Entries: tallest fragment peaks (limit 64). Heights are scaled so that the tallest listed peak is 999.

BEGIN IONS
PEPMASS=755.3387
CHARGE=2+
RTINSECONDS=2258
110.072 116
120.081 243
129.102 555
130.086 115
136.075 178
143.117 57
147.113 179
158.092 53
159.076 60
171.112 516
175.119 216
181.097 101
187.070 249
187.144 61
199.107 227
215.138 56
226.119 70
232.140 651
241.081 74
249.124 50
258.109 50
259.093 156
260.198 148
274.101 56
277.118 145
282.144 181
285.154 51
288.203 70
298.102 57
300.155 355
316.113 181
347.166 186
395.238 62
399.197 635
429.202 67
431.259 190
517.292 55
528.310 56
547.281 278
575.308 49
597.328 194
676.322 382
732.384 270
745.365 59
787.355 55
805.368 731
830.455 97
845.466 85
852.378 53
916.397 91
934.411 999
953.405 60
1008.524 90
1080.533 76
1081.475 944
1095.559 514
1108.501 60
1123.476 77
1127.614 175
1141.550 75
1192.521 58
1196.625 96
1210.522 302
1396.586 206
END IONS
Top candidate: LGEEFEEETVDGR 0.99
Mods: none
Formula: C63H96N16O27
Bonds covered: 11 of 12
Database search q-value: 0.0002
Precursor neutral mass: 1508.663 Da
Order not shown by the fragments: T9-V10
Interpreted peaks:
mz,ion
175.119,y1
232.140,y2
347.166,y3
547.281,y5
676.322,y6
805.368,y7
934.411,y8
1081.475,y9
1210.522,y10
1396.586,y12
171.112,b2
300.155,b3
429.202,b4
158.092,y1-NH3
787.355,y7-H2O
916.397,y8-H2O
1192.521,y10-H2O
282.144,b3-H2O
143.117,a2
159.076,int(GE-CO)
187.070,int(GE)
241.081,int(EE-H2O)
249.124,int(EF-CO)
259.093,int(EE)
277.118,int(EF)
298.102,int(GEE-H2O)
316.113,int(GEE)
120.081,Imm-F

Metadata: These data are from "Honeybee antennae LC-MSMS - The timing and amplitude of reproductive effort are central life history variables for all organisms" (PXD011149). Source organism: Apis mellifera. The study asks why honey bees selected for royal jelly production raise far more queens, focusing on sensory differences in nurse bees. Antennal proteomes of nurse bees from unselected Italian bees and royal jelly bees (3 colonies each) were compared by label-free quantification. Proteins were proteolysed with trypsin. Data acquired on Q Exactive.